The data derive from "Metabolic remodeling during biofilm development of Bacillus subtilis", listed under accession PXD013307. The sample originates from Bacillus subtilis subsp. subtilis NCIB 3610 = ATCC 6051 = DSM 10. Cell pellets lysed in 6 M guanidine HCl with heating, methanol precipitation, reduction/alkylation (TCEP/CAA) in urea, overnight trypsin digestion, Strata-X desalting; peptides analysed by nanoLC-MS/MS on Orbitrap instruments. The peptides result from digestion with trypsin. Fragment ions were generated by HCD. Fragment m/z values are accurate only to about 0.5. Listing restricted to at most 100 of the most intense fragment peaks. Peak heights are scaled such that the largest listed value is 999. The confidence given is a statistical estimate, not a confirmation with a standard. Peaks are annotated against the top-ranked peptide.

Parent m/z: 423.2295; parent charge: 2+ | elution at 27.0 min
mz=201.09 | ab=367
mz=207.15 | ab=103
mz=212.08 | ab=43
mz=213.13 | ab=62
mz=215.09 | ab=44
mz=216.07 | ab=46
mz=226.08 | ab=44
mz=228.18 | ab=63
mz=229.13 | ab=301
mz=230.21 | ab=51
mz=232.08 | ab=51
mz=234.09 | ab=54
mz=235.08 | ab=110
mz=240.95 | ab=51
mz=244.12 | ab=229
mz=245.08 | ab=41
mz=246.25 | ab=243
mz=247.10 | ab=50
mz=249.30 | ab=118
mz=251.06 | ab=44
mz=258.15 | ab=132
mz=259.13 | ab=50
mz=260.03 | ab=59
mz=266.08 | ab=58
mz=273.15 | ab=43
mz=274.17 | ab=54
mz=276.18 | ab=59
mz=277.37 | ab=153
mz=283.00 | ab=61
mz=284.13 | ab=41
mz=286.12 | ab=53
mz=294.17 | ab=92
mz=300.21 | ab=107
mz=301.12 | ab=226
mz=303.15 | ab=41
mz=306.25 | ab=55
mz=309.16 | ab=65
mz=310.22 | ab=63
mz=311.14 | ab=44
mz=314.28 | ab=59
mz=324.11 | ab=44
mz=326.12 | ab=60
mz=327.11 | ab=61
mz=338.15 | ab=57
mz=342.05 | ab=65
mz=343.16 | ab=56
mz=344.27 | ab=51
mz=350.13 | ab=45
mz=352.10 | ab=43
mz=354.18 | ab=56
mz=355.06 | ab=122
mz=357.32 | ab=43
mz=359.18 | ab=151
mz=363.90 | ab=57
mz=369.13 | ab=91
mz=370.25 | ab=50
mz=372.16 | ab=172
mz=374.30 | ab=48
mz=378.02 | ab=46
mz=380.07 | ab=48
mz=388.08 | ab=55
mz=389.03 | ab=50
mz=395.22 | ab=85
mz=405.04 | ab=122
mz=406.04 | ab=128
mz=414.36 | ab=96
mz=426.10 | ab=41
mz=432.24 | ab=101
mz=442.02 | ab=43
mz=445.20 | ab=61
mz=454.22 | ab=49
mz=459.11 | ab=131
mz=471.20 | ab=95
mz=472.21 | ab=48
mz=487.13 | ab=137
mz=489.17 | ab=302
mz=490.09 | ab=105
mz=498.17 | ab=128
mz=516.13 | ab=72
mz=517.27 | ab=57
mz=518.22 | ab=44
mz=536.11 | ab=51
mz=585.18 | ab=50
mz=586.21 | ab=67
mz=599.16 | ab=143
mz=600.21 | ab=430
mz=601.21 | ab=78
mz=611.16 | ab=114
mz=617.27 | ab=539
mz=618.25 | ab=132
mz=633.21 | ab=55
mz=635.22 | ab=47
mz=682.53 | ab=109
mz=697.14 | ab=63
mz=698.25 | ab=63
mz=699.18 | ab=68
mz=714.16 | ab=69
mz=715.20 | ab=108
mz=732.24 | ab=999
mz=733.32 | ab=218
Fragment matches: 201.09 (a(2)); 229.13 (b(2)); 246.25 (y(2)); 432.24 (y(3)); 489.17 (y(4)); 490.09 (y(4) M+1); 600.21 (b(5)); 601.21 (b(5) M+1); 617.27 (y(5)); 618.25 (y(5) M+1); 732.24 (y(6)); 733.32 (y(6) M+1)
Best candidate: LDQGWVK
Reliability: 0.99
Monoisotopic mass: 844.4443 Da; Error: +0.2 ppm; Share of listed intensity explained: 37%; Backbone bonds with an ion: 5 of 6; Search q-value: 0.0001; Source protein: Penicillin-binding protein 3 (pbpC, P42971); Protein positions: 212-218; Residues whose order the peaks leave open: V6-K7